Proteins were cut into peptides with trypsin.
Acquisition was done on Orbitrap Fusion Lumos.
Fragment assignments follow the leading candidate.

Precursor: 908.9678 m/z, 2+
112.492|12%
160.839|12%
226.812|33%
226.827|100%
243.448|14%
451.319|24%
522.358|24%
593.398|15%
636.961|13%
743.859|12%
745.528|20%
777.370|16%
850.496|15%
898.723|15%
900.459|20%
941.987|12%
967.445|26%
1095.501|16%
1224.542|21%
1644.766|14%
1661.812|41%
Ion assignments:
451.32  y1
522.36  y2
593.40  y3
777.37  b4
850.50  y5
900.46  p-NH3^2
967.45  b5
1095.50  b6
1224.54  b7
Top candidate: [+304.2071]-DENNW[+3.9949]QEAAK[+304.2071] [90%]
Chemical formula: C65[13C]14H123N17[15N]4O27
Precursor error: -2.1 ppm
Share of listed intensity explained: 37%
Backbone bonds with an ion: 6 of 9
Observed mass: 1815.921 Da